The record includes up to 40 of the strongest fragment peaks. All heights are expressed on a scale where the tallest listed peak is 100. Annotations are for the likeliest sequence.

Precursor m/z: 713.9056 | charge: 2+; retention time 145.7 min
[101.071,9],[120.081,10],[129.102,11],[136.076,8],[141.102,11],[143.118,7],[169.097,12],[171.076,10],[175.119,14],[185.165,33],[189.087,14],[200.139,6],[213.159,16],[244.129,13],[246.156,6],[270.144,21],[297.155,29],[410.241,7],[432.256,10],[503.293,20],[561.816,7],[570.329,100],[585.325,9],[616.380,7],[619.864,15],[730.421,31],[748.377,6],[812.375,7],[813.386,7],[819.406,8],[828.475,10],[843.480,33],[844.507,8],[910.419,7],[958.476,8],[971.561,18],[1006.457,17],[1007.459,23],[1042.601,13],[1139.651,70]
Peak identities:
101.071 immonium Q
141.102 internal PA-CO
169.097 internal PA
171.076 b2-H2O
175.119 y1
189.087 b2
246.156 y2
270.144 b3-H2O
297.155 internal PAQ
410.241 internal PAQI
432.256 y4
503.293 y5
561.816 y11-NH3²⁺
570.329 y11²⁺
616.380 y6
619.864 y12²⁺
730.421 y7
971.561 y9
1042.601 y10
1139.651 y11
Match: TSVPAQINLASVAR, confident, 99%
Modified residues: none
Monoisotopic mass: 1425.7940 Da
Error: +1.9 ppm
Matched intensity: 64%
Bond coverage: 10 of 13
Precursor neutral mass: 1425.797 Da
Cleavage: one end was not made by the enzyme
Order taken from the database: T1-S2, Q6-I7, S11-V12

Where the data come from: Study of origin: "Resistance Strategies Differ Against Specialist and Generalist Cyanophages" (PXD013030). The sample: organism: Synechococcus; treatment: cyanophage infection. Proteolysis was carried out with trypsin. Instrument and fragmentation method: Q Exactive, HCD.